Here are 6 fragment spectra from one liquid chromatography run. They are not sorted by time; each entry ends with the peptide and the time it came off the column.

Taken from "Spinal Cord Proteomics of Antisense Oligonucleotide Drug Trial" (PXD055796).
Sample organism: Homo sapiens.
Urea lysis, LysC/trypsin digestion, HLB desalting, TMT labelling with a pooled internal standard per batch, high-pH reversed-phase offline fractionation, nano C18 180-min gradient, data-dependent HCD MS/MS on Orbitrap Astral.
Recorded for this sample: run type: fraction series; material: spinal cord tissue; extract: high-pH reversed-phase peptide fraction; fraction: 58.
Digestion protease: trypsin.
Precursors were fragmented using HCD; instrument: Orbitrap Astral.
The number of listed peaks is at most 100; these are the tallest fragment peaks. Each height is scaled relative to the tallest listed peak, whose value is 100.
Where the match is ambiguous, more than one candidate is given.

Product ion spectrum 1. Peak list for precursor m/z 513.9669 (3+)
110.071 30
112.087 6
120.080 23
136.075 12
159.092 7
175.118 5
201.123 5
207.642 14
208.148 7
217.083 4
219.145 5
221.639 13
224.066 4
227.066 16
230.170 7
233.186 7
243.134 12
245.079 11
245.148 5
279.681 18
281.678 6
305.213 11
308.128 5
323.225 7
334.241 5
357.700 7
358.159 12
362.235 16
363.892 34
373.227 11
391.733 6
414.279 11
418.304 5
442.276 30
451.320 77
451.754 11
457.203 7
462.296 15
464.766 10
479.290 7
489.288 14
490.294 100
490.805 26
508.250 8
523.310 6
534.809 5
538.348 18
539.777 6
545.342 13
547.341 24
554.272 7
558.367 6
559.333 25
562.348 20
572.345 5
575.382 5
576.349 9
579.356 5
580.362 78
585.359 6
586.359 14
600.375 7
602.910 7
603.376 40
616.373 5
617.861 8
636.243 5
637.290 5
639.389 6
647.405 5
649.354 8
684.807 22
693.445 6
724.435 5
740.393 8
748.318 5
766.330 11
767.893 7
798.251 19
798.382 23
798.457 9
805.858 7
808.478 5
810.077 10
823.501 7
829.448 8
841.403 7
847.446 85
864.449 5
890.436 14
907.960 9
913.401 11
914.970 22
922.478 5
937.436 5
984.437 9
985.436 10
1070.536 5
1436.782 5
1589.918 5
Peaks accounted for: 490.29 -> b2, 847.45 -> b5, 580.36 -> y2, 451.32 -> y1, 603.38 -> b3, 562.35 -> y2-H2O, 362.24 -> b1, 462.30 -> a2, 358.16 -> internal LED, 305.21 -> intact tag, 281.68 -> y2-H2O++, 693.45 -> y3, 808.48 -> y4, 334.24 -> a1, 575.38 -> a3
Match: [TMTpro]-GQLEDLEK[TMTpro]
Confidence: firm, 99%
RT (min): 5.1

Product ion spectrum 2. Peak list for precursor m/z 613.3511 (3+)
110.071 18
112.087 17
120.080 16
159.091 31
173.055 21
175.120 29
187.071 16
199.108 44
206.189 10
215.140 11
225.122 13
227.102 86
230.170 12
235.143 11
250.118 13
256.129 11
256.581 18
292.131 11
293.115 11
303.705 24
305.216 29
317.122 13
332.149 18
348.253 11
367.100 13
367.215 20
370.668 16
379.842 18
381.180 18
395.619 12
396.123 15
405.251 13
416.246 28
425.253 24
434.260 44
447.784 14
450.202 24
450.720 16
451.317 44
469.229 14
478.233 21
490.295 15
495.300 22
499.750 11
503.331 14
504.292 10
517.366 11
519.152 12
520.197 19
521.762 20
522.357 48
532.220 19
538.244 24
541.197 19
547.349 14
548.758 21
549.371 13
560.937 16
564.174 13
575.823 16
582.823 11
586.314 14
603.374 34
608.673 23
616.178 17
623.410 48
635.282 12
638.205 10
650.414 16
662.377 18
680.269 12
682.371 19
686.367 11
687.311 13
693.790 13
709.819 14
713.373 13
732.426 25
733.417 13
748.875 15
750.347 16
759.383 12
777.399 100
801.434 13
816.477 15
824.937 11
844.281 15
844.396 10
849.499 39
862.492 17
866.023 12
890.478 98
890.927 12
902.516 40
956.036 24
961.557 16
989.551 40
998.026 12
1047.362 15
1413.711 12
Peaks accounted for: 777.40 -> b4, 890.48 -> b5, 623.41 -> y3, 522.36 -> y2, 434.26 -> b1, 451.32 -> y1, 989.55 -> b6, 849.50 -> y5, 305.22 -> intact tag, 416.25 -> y5-H2O++, 425.25 -> y5++, 662.38 -> b3, 862.49 -> a5, 961.56 -> a6, 547.35 -> b2, 759.38 -> b4-H2O
Match: [TMTpro]-ELDDLVPETAK[TMTpro]
Confidence: firm, 99%
RT (min): 9.1

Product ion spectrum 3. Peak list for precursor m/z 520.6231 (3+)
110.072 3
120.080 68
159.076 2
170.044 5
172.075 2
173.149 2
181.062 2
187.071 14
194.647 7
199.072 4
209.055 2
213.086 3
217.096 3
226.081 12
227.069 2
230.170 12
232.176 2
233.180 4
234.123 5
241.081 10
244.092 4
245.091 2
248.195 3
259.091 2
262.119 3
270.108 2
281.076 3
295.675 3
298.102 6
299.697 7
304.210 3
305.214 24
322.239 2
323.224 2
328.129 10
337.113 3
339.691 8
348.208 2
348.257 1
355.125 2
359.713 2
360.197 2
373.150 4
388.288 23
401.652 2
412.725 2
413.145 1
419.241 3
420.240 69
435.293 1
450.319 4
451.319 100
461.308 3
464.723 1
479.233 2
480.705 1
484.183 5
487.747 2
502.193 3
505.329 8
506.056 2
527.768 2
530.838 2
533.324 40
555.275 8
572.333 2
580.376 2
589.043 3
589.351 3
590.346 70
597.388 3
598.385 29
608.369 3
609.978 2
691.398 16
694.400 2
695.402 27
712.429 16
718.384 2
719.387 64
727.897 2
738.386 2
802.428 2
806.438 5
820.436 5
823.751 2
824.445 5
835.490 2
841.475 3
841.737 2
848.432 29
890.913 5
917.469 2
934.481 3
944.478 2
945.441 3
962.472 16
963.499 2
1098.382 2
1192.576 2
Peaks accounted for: 451.32 -> y1, 590.35 -> b3, 420.24 -> b1, 120.08 -> F immonium, 719.39 -> b4, 533.32 -> b2, 848.43 -> b5, 598.39 -> y2, 695.40 -> y3-NH3, 305.21 -> intact tag, 962.47 -> b6, 712.43 -> y3, 691.40 -> a4, 187.07 -> internal GE, 226.08 -> internal EN-H2O, 241.08 -> internal EE-H2O, 505.33 -> a2, 299.70 -> y2++, 820.44 -> a5, 234.12 -> internal NF-CO, 824.45 -> y4-NH3, 244.09 -> internal EN, 934.48 -> a6, 945.44 -> b6-NH3, 262.12 -> internal NF, 841.48 -> y4, 159.08 -> internal GE-CO, 348.21 -> y3-NH3++, 572.33 -> b3-H2O, 259.09 -> internal EE, 580.38 -> y2-H2O, 412.73 -> y4-NH3++
Match: [TMTpro]-DLGEENFK[TMTpro]
Confidence: firm, 99%
RT (min): 5.3

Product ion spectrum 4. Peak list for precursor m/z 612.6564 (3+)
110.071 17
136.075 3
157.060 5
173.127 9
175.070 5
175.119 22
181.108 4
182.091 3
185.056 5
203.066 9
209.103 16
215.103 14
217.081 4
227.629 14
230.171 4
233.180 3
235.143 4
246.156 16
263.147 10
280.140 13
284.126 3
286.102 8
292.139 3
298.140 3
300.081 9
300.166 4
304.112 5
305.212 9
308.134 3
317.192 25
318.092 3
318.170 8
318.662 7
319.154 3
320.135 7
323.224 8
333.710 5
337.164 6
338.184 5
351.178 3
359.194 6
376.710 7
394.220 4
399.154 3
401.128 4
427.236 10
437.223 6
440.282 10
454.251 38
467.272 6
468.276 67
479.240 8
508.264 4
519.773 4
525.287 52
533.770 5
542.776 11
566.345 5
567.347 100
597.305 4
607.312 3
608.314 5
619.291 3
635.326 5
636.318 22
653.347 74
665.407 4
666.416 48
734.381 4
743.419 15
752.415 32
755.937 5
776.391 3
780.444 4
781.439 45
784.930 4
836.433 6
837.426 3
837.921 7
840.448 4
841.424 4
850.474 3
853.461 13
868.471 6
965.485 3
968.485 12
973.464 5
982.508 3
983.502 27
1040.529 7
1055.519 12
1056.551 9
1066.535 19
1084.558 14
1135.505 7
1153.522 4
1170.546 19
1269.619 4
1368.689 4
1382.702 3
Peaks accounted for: 567.35 -> b2, 653.35 -> y6, 468.28 -> b1, 525.29 -> y5, 666.42 -> b3, 781.44 -> b4, 454.25 -> y4, 752.42 -> y7, 983.50 -> b6, 317.19 -> y3, 636.32 -> y6-NH3, 175.12 -> y1, 1170.55 -> y11, 1066.54 -> b7-H2O, 110.07 -> H immonium, 209.10 -> internal AH, 246.16 -> y2, 215.10 -> internal VD, 227.63 -> y4++, 1084.56 -> b7, 853.46 -> y8, 280.14 -> internal AHA, 1055.52 -> y10, 968.49 -> y9, 263.15 -> y5++, 427.24 -> y8++, 440.28 -> a1, 305.21 -> intact tag, 203.07 -> internal DS, 1056.55 -> a7, 300.08 -> internal DSD-H2O, 286.10 -> internal SDT-H2O, 318.66 -> y6-NH3++, 376.71 -> y7++, 836.43 -> y8-NH3, 337.16 -> internal QAH, 868.47 -> b5, 437.22 -> y4-NH3, 304.11 -> internal SDT, 175.07 -> internal DS-CO, 185.06 -> internal DS-H2O, 1153.52 -> y11-NH3, 508.26 -> y5-NH3, 181.11 -> internal AH-CO, 300.17 -> y3-NH3, 1269.62 -> y12, 217.08 -> internal DT, 1368.69 -> y13, 318.09 -> internal DSD, 136.08 -> Y immonium, 965.49 -> b6-H2O, 1382.70 -> b10, 351.18 -> internal AHAA
Match: [TMTpro]-YVVDSDTVQAHAAR
Confidence: firm, 99%
RT (min): 2.4

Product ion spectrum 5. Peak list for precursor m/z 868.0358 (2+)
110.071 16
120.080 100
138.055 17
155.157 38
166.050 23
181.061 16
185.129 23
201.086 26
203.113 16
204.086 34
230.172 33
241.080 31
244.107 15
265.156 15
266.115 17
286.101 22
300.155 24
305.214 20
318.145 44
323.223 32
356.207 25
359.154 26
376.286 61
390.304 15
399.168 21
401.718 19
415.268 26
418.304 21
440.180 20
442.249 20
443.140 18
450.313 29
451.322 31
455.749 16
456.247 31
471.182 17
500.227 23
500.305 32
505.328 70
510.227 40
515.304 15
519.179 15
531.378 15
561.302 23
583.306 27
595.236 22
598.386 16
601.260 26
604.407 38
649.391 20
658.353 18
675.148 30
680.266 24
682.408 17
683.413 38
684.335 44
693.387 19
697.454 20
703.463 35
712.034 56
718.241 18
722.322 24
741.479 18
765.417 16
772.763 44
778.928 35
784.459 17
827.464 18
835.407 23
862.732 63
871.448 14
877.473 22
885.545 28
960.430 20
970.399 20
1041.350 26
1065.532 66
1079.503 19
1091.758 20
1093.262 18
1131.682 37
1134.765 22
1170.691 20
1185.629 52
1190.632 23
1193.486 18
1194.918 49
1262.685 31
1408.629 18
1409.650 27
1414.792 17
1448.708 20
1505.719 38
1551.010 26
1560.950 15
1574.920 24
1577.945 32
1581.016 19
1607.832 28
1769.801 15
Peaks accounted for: 120.08 -> F immonium, 505.33 -> b2, 376.29 -> a1, 604.41 -> b3, 1131.68 -> y7, 703.46 -> b4, 451.32 -> y1, 885.55 -> y5, 305.21 -> intact tag, 697.45 -> y3, 598.39 -> y2
Match: [TMTpro]-VTVVFSTVFK[TMTpro]
Confidence: firm, 99%
RT (min): 13.9

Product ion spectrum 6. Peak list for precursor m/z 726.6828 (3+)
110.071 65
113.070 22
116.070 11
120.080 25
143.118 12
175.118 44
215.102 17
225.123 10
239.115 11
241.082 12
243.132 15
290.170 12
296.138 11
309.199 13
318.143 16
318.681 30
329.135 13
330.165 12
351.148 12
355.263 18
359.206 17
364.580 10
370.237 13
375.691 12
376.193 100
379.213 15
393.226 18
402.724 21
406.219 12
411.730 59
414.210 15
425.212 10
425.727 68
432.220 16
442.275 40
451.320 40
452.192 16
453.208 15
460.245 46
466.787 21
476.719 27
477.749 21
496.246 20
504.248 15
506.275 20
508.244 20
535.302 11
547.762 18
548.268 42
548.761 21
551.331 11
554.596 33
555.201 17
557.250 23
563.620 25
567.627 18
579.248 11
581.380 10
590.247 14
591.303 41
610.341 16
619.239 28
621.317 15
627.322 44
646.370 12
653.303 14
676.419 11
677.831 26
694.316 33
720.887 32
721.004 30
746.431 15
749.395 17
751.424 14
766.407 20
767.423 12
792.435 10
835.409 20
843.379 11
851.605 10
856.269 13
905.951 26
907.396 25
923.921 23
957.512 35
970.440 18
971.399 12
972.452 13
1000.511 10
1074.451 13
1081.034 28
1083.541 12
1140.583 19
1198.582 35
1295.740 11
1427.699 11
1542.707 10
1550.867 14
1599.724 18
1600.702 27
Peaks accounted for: 376.19 -> b4++, 425.73 -> b5++, 110.07 -> H immonium, 175.12 -> y1, 442.28 -> b1, 694.32 -> y5, 721.00 -> prec-NH3+++, 318.68 -> b3++, 476.72 -> y7-NH3++, 120.08 -> F immonium, 548.76 -> b7++, 1599.72 -> y13, 432.22 -> y3, 414.21 -> y3-H2O, 504.25 -> internal DLQF, 290.17 -> b2++, 551.33 -> a2, 1542.71 -> y12
Match: [TMTpro]-HHGDVMDLQFFDQER
Confidence: firm, 99%
RT (min): 6.3